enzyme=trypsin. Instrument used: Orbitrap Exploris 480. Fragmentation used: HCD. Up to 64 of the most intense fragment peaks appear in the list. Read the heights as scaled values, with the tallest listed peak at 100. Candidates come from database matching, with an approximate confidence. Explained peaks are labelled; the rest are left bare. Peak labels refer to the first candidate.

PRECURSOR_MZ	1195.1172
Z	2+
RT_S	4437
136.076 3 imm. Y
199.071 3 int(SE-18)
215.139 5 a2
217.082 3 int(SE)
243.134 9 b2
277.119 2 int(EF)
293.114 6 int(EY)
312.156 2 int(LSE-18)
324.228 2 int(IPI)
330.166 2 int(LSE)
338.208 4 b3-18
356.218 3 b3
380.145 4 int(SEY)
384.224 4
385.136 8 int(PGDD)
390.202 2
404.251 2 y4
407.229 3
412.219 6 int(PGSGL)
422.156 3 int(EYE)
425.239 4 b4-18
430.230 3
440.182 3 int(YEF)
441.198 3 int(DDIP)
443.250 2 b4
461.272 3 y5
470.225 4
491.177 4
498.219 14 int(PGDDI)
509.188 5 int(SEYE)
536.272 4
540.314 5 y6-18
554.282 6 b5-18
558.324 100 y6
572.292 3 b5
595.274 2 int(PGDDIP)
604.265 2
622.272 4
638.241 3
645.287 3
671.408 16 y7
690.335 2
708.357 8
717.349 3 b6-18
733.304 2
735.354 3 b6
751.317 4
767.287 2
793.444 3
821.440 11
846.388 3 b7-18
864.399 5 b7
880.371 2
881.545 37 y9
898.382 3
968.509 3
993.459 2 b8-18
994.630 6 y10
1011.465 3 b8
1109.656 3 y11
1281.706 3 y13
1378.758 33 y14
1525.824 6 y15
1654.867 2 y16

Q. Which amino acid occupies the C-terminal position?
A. K (lysine).

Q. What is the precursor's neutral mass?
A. From (m/z − 1.00728) × 2 we get 2388.220 Da.

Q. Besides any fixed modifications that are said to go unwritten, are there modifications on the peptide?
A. Negative.

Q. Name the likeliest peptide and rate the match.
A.
#1 ELLSEYEFPGDDIPIIPGSGLK (confidence 99%)

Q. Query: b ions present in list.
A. b2, b3, b4, b5, b6, b7 and b8.

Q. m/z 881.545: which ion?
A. Peak m/z 881.545 -> y9: the last 9 residues (PIIPGSGLK), charge 1+.

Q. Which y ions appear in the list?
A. y4, y5, y6, y7, y9, y10, y11, y13, y14, y15 and y16.